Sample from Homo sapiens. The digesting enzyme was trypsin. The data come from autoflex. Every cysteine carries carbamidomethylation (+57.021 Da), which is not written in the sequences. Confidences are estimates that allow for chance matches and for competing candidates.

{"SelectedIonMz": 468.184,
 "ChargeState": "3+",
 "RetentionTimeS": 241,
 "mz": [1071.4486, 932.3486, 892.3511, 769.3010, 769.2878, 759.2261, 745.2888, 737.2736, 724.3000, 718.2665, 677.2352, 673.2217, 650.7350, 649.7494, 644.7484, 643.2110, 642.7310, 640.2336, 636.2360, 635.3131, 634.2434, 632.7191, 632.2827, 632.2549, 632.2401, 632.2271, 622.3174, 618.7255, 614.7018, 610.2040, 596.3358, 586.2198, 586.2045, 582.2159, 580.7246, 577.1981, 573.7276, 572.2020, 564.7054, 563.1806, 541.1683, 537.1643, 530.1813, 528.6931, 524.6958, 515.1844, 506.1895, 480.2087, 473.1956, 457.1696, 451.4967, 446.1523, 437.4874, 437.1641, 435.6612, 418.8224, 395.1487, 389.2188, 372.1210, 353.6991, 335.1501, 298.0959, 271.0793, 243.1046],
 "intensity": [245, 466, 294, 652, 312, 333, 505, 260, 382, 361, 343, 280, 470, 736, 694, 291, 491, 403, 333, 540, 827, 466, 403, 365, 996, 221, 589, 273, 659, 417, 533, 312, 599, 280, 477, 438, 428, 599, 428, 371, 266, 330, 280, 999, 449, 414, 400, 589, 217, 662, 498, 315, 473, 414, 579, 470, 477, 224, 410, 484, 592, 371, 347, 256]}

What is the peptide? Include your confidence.
NQNNYHCHCR
ID confidence: 0.99

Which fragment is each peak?
335.1501 = y2, 632.2401 = y4, 769.3010 = y5, 932.3486 = y6, 580.7246 = y8++, 644.7484 = y9++, 243.1046 = b2, 515.1844 = y7-NH3++, 636.2360 = y9-NH3++, 457.1696 = b7-H2O++